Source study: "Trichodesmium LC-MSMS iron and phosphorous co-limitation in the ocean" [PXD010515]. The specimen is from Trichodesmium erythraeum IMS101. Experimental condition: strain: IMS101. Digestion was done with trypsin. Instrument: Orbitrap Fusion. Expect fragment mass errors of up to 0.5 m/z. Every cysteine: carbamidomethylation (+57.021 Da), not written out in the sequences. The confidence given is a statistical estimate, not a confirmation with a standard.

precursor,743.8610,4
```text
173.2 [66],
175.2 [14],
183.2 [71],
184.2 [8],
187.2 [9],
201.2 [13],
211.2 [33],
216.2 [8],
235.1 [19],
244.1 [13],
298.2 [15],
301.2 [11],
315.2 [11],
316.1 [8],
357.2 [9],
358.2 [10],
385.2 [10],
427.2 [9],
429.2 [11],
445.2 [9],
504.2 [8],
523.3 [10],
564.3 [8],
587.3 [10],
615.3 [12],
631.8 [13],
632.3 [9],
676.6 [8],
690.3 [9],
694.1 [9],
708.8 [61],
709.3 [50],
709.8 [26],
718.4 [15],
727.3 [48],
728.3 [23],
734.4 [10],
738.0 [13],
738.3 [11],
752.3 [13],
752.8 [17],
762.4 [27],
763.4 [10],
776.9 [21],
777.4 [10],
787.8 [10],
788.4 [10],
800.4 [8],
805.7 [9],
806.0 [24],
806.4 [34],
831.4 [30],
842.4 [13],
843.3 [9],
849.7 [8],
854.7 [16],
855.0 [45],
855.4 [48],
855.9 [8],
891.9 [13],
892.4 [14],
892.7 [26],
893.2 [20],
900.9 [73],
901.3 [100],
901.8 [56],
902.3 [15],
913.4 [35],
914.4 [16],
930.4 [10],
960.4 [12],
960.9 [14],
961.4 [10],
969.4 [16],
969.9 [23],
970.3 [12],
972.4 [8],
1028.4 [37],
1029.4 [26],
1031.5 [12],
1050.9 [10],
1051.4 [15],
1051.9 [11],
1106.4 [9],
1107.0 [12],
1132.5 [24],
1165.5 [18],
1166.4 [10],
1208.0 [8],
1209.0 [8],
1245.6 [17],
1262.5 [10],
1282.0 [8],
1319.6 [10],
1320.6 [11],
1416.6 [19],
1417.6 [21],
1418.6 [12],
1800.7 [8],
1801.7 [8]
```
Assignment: SLPLFSVQYHPEASPGPHDADYLFER
Estimated confidence: 0.99
Other contenders: none in contention
Modifications: none | Elemental formula: C137H194N34O41 | Precursor mass error: +0.3 ppm | Bond coverage: 20 of 25 | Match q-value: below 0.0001 | Protein match: Carbamoyl phosphate synthase small chain (carA, Q112P0) | Position in protein: 344-369 | Taxon: Trichodesmium erythraeum | Precursor neutral mass: 2971.415 Da
Peak assignments: 175.2 y1 | 564.3 y4 | 727.3 y5 | 842.4 y6 | 913.4 y7 | 1028.4 y8 | 1165.5 y9 | 1262.5 y10 | 631.8 y10²⁺ | 1319.6 y11 | 1416.6 y12 | 708.8 y12²⁺ | 752.8 y13²⁺ | 787.8 y14²⁺ | 1800.7 y16 | 901.3 y16²⁺ | 969.9 y17²⁺ | 1051.4 y18²⁺ | 776.9 y20³⁺ | 1208.0 y21²⁺ | 806.0 y21³⁺ | 1282.0 y22²⁺ | 855.0 y22³⁺ | 201.2 b2 | 298.2 b3 | 1245.6 y10-NH3 | 183.2 b2-H2O | 173.2 a2 | 728.3 y5 iso1 | 843.3 y6 iso1 | 914.4 y7 iso1 | 1029.4 y8 iso1 | 1166.4 y9 iso1 | 1417.6 y12 iso1 | 1801.7 y16 iso1